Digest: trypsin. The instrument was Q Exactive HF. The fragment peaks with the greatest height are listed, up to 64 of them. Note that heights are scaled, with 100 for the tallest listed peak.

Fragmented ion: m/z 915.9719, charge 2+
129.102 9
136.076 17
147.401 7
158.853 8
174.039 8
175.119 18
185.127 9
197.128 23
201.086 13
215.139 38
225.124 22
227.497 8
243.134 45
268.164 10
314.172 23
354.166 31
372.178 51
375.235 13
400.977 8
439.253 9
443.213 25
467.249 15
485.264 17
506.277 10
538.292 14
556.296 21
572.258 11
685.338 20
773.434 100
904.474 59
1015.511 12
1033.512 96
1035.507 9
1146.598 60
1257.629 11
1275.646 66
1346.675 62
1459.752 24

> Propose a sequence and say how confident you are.
EIELAEIEMPGLMSIR
Est. probability: 99%

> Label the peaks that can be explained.
y1 at 175.119; internal LA at 185.127; internal AE at 201.086; a2 at 215.139; b2-18 at 225.124; b2 at 243.134; internal PGL at 268.164; internal ELA at 314.172; b3-18 at 354.166; b3 at 372.178; y3 at 375.235; internal ELAE at 443.213; b4-18 at 467.249; b4 at 485.264; y4 at 506.277; b5-18 at 538.292; b5 at 556.296; b6 at 685.338; y7 at 773.434; y8 at 904.474; y9-18 at 1015.511; y9 at 1033.512; y10 at 1146.598; y11-18 at 1257.629; y11 at 1275.646; y12 at 1346.675; y13 at 1459.752

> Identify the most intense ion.
m/z 773.434 corresponds to y7, i.e. the last 7 residues (PGLMSIR), charge 1+.

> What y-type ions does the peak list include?
y1, y3, y4, y7, y8, y9, y10, y11, y12 and y13.